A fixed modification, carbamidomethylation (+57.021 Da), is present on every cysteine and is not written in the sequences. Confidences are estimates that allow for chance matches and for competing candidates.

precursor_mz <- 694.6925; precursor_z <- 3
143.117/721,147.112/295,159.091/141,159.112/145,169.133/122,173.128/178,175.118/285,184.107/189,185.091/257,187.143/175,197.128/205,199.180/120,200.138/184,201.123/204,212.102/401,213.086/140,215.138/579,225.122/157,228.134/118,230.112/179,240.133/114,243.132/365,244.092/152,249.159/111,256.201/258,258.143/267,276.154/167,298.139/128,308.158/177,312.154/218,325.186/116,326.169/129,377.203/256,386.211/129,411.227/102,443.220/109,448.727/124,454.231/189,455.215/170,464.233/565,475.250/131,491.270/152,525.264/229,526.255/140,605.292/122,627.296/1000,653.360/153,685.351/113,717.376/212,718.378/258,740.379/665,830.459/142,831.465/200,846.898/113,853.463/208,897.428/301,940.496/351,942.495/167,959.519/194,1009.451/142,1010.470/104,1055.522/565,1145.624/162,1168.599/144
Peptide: QTIEAKNEIDSLIYSTEK
Assignment confidence: near certain
PTMs: none
Molecular formula: C90H148N22O34
Precursor error: +1.4 ppm
Bonds covered: 11 of 17
Source protein: Molecular chaperone DnaK (PTTT1_LOCUS3338, A0A8J9T522)
Residues: 210-227
Stretches of unproven order: Q1-T2, I3-E8
Interpreted peaks: 147.112 -> y_1 | 173.128 -> SL-CO internal | 187.143 -> TI-CO internal | 197.128 -> TI-H2O internal | 200.138 -> AK internal | 201.123 -> SL internal | 212.102 -> b_2-H2O | 213.086 -> b_2-NH3 | 215.138 -> TI internal | 225.122 -> IE-H2O internal | 230.112 -> b_2 | 243.132 -> IE internal | 244.092 -> NE internal | 258.143 -> y_2-H2O | 276.154 -> y_2 | 325.186 -> b_3-H2O | 326.169 -> b_3-NH3 | 377.203 -> y_3 | 443.220 -> EAKN internal | 448.727 -> b_8-H2O^2 | 454.231 -> b_4-H2O | 455.215 -> b_4-NH3 | 464.233 -> y_4 | 525.264 -> b_5-H2O | 627.296 -> y_5 | 653.360 -> b_6-H2O | 740.379 -> y_6 | 853.463 -> y_7 | 897.428 -> b_8-NH3 | 940.496 -> y_8 | 1055.522 -> y_9 | 1168.599 -> y_10

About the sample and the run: The material is from Phaeodactylum tricornutum. Experimental condition: material: cells. Digestion: trypsin. Mass spectrometer used: Q Exactive Plus.